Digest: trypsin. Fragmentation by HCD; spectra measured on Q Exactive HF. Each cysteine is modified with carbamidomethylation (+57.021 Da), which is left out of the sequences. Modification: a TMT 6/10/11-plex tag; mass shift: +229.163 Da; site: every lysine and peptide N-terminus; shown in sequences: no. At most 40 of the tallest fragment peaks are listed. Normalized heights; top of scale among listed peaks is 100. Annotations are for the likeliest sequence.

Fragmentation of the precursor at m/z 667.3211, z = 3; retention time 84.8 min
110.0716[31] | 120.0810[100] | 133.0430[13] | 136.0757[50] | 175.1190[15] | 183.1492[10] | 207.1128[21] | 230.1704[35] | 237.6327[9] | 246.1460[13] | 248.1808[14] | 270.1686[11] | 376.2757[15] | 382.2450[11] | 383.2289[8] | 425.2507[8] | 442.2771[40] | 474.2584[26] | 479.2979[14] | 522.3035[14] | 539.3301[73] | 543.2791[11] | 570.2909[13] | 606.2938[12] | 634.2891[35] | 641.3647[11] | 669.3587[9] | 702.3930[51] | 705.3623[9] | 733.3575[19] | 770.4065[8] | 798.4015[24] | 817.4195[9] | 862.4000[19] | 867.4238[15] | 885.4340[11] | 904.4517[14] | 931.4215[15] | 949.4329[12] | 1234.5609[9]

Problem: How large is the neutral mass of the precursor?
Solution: 1998.941 Da, from (m/z − 1.00728) × 3.

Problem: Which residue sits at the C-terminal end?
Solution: Residue: arginine (R).

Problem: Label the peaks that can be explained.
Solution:
| m/z | ion |
|---|---|
| 175.1190 | y1 |
| 442.2771 | y4 |
| 539.3301 | y5 |
| 270.1686 | y5^2 |
| 702.3930 | y6 |
| 817.4195 | y7 |
| 904.4517 | y8 |
| 474.2584 | b2 |
| 634.2891 | b3 |
| 733.3575 | b4 |
| 862.4000 | b5 |
| 949.4329 | b6 |
| 425.2507 | y4-NH3 |
| 522.3035 | y5-NH3 |
| 570.2909 | b3-CH4SO |
| 669.3587 | b4-CH4SO |
| 798.4015 | b5-CH4SO |
| 885.4340 | b6-CH4SO |
| 931.4215 | b6-H2O |
| 1234.5609 | b9-CH4SO |
| 606.2938 | a3 |
| 705.3623 | a4 |
| 120.0810 | imm(F) |
| 133.0430 | imm(C(cam)) |
| 136.0757 | imm(Y) |
| 230.1704 | whole tag |

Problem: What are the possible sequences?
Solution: PM[Oxidation]CVESFSDYPPLGR 0.95

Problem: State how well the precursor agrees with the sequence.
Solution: That is an error of +1.6 ppm, since the calculated m/z is 667.3200.

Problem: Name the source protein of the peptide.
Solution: Elongation factor 1-alpha 1 (EEF1A1, P68104), residues 409 to 423; the same sequence is also encoded elsewhere (other genes: 1).

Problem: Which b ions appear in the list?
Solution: b2, b3, b4, b5 and b6.